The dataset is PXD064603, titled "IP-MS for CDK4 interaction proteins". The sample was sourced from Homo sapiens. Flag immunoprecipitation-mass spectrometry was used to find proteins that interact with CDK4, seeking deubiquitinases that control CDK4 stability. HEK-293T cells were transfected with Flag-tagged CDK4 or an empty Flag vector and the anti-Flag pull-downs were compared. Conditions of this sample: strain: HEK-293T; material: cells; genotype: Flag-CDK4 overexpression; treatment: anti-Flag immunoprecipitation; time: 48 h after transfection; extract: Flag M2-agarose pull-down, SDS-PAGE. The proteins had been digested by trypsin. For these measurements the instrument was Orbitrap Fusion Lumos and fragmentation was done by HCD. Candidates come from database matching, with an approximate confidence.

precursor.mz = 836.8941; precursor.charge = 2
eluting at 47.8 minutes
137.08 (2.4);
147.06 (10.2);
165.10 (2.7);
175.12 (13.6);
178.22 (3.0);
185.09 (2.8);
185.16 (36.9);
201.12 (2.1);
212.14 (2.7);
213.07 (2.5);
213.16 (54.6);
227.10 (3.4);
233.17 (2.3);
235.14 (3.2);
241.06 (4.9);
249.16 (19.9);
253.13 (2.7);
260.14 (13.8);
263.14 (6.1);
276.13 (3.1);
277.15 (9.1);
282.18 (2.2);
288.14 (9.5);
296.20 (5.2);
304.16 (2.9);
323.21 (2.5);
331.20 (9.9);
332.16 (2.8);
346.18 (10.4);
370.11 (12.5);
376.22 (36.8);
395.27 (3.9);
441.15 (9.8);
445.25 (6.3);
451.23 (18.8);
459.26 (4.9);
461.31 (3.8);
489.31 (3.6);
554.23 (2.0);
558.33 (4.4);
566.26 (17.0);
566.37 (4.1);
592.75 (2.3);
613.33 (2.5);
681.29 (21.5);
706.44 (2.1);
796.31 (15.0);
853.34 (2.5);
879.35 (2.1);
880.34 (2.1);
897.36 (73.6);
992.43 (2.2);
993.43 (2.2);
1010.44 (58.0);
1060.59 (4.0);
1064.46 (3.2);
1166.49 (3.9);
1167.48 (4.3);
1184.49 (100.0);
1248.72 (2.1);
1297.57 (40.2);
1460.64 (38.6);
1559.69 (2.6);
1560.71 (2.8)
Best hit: IVYLC(+71.04)ITDDDFER - high
Molecular formula: C74H113N17O25S
Calculated monoisotopic mass: 1671.7814 Da
Error: -4.6 ppm
Cleavages seen: 11 of 12
Species: Homo sapiens
Ion assignments: 175.12 (y1); 185.16 (a2); 213.16 (b2); 235.14 (internal VY-CO); 249.16 (internal YL-CO); 260.14 (internal LC(+71.04)-CO); 263.14 (internal VY); 277.15 (internal YL); 288.14 (internal LC(+71.04)); 304.16 (y2); 376.22 (b3); 451.23 (y3); 461.31 (a4); 489.31 (b4); 566.26 (y4); 592.75 (y9(2+)); 681.29 (y5); 796.31 (y6); 879.35 (y7-H2O); 880.34 (y7-NH3); 897.36 (y7); 992.43 (y8-H2O); 993.43 (y8-H2O M+1); 1010.44 (y8); 1166.49 (y9-H2O); 1167.48 (y9-NH3); 1184.49 (y9); 1297.57 (y10); 1460.64 (y11)